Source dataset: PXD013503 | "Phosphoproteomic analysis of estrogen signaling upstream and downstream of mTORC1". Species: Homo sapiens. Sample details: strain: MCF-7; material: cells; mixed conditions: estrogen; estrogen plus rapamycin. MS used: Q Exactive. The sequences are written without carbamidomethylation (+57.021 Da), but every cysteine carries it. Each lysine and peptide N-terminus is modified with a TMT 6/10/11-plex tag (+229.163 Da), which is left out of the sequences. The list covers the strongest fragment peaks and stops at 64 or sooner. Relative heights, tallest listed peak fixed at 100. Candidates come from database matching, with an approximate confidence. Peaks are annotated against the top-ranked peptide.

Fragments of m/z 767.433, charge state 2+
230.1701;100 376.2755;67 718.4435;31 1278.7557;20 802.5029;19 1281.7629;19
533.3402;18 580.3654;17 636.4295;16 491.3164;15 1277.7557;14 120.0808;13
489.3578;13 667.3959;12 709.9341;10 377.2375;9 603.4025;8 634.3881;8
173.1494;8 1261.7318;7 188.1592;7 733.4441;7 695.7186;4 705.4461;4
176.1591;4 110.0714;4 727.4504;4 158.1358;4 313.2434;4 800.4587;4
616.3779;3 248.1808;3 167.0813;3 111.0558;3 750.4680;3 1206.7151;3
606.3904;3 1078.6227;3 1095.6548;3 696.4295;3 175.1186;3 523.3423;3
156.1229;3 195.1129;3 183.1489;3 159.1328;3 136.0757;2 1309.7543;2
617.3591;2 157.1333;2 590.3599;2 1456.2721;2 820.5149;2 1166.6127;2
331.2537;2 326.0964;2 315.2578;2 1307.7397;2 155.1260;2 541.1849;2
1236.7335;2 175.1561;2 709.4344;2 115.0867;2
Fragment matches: 120.0808 imm. F, 230.1701 intact tag, 376.2755 y(1)+, 377.2375 b(1)+, 489.3578 y(2)+, 533.3402 b(2)+, 606.3904 a(3)+, 616.3779 b(3)-H2O+, 617.3591 b(3)-NH3+, 634.3881 b(3)+, 636.4295 y(3)+, 705.4461 y(4)-H3PO4+, 718.4435 prec-H3PO4++, 800.4587 b(5)-H3PO4+, 802.5029 y(5)-H3PO4+
Rank 1: FRTPS(+79.97)FLK 99%
Calculated monoisotopic mass: 1532.8522 Da
Intensity explained: 56%